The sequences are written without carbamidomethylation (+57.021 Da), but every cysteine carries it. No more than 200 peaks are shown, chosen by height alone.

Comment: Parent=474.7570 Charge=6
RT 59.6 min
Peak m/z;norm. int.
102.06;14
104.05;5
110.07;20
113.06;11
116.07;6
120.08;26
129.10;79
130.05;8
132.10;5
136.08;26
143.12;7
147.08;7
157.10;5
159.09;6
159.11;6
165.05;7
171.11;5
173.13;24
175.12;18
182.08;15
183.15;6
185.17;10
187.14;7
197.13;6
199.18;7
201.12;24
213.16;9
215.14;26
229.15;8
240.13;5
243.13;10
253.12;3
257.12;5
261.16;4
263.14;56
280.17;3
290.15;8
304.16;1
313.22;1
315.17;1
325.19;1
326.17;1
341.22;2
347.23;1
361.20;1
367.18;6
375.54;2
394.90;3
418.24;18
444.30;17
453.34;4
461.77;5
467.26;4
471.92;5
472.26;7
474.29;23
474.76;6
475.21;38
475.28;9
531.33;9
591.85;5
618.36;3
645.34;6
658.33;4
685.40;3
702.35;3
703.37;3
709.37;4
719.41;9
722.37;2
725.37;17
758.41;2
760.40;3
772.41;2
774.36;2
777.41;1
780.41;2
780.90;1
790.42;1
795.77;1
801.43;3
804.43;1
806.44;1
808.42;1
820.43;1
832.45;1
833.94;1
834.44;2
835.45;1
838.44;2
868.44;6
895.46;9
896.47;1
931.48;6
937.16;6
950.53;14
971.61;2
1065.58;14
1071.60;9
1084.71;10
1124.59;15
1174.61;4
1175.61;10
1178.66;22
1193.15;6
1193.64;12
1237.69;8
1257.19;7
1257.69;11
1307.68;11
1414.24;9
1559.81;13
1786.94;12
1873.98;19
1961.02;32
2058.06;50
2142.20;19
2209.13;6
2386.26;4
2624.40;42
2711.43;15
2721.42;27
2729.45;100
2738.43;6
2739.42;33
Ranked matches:
1) NSEKNESKRNLELPRLSETSIKDR (firm)
Modified residues: none
Monoisotopic mass: 2842.4897 Da
Share of listed intensity explained: 23%
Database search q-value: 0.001
Organism: Mus musculus
Neutral mass: 2842.498 Da
Order not fixed by the main ion series: S2-E3, N5-E6, S7-P14, R15-E18, S20-I21
Matched peaks: y23 (2729.45); y22-H2O (2624.40); y18 (2142.20); y3 (418.24); y1 (175.12); y23-H2O (2711.43); imm E (102.06); y20++ M+1 (1193.64); y21++ M+1 (1257.69); y18++ (1071.60); y6 (719.41); y2 (290.15); y21++ (1257.19); y20++ (1193.15); b19-NH3 (2209.13); precursor-NH3^6 (471.92); y5 (618.36); y20+++ (795.77); b14++ (820.43)

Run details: The sample analysed here came from Mus musculus. Protease treatment was omitted before the peptides were measured. Note that the instrument was Q Exactive.